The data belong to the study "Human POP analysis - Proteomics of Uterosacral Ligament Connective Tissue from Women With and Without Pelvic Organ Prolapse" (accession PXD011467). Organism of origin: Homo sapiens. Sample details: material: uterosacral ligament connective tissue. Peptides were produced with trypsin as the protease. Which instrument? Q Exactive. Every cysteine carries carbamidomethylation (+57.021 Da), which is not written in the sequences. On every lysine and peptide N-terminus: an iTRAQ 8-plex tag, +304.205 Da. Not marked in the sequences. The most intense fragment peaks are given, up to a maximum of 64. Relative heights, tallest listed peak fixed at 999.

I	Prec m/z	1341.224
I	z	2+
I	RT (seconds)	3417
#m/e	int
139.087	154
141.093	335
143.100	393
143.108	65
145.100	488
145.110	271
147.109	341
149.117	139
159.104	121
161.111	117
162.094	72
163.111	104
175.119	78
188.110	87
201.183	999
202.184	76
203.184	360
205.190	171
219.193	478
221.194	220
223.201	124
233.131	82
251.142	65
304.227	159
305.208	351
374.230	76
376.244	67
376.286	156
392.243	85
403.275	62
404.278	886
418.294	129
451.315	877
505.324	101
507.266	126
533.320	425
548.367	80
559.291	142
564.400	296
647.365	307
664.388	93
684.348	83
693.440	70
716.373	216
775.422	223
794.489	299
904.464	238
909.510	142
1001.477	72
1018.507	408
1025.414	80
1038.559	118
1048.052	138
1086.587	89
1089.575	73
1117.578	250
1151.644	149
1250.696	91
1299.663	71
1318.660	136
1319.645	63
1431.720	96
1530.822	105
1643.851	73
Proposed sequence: VENQENVSNLVIEDTELK
ID confidence: firm, 99%
Formula: C101[13C]14H193N29[15N]2O41; Theoretical neutral mass: 2680.4381 Da; Bond coverage: 16 of 17; Organism: Homo sapiens; Precursor neutral mass: 2680.433 Da; Order not shown by the fragments: S8-N9
What each peak is:
376.286,a1
404.278,b1
451.315,y1
505.324,a2
533.320,b2
564.400,y2
647.365,b3
693.440,y3
775.422,b4
794.489,y4
904.464,b5
909.510,y5
1001.477,b6-NH3
1018.507,b6
1038.559,y6
1089.575,a7
1117.578,b7
1151.644,y7
1250.696,y8
1318.660,b9
1431.720,b10